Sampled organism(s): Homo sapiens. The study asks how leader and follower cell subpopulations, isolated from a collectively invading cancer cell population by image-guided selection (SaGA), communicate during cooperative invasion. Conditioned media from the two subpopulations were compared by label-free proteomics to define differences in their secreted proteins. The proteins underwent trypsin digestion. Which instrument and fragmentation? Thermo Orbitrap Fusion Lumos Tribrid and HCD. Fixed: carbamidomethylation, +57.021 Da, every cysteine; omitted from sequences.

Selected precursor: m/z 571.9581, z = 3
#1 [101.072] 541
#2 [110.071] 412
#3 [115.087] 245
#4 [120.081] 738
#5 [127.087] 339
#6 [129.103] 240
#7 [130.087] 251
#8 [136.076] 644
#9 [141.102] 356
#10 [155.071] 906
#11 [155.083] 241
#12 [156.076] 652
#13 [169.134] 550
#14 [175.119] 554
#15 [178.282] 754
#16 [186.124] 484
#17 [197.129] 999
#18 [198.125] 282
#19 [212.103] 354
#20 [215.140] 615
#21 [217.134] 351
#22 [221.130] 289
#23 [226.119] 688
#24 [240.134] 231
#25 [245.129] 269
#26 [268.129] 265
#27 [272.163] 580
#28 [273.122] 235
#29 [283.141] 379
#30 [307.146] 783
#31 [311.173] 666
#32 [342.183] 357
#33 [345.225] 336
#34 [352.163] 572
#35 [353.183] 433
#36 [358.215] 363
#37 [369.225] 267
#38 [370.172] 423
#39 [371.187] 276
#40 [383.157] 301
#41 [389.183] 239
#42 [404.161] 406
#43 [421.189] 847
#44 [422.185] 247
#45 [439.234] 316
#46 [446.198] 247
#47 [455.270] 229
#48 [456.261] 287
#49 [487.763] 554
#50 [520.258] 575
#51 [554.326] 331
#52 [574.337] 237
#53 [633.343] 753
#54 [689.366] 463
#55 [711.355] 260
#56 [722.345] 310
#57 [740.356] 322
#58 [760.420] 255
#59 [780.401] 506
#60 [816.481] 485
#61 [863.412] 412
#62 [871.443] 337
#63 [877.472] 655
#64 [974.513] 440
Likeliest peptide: EIQPQGSPPFLVNCK
Reliability: very high, 99%
Other contenders: none close
Mods: only the fixed ones; Calculated monoisotopic mass: 1712.8556 Da; Precursor error: -1.8 ppm; Share of listed intensity explained: 41%; Bonds covered: 8 of 14; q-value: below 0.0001; Protein match: Angiopoietin-related protein 4 (ANGPTL4, Q9BY76); Organism: Homo sapiens; Measured neutral mass: 1712.852 Da; Termini: one end was not made by the enzyme; Order not fixed by the main ion series: E1-Q3, P4-S7, C14-K15
Assignments: y3 (421.189), y2 (307.146), y5 (633.343), F immonium (120.081), y7 (877.472), a2 (215.140), y4 (520.258), y8 2+ (487.763), Q immonium (101.072), y6 (780.401), y8 (974.513), b3-H2O (353.183), int(PQGS) (370.172), y3-NH3 (404.161), int(PQG) (283.141), int(PFL) (358.215), int(PPF) (342.183), b7 (740.356), y7 2+ (439.234), b7-H2O (722.345), b3 (371.187), y1-NH3 (130.087), y1-H2O (129.103), int(QGS) (273.122), int(PPFL) (455.270)